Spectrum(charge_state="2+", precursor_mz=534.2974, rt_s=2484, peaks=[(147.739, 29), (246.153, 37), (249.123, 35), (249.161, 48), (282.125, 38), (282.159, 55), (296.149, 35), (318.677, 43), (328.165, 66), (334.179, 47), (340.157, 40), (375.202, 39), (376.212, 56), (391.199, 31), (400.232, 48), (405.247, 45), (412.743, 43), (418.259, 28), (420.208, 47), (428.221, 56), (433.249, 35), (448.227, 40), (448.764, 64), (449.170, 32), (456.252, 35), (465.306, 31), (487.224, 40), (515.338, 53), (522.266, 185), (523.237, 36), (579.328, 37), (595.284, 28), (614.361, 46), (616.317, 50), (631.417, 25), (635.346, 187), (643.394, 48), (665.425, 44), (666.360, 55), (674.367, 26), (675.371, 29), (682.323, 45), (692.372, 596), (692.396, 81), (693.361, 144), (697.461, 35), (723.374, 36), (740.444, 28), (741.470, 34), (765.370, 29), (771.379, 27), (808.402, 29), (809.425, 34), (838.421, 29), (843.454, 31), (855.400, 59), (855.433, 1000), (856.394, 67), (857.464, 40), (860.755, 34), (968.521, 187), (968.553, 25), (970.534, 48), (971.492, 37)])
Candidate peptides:
1. VLYGLFEAR (confidence 99%)
Mods: none
Calculated mass: 1066.5811 Da
Mass error: -0.8 ppm
Explained intensity: 52%
Bond coverage: 7 of 8
Protein match: DNA primase (dnaG, A0A0H3CCD7)
Species: Caulobacter vibrioides
Observed mass: 1066.580 Da
Order not shown by the fragments: A8-R9
Peak identities: 246.153 y2, 375.202 y3, 522.266 y4, 635.346 y5, 692.372 y6, 855.433 y7, 428.221 y7++, 968.521 y8, 433.249 b4, 674.367 y6-H2O, 838.421 y7-NH3, 405.247 a4

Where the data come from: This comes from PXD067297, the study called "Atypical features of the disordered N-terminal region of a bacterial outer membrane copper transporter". Organism: Caulobacter vibrioides NA1000. enzyme=trypsin. Spectrometer: timsTOF Pro.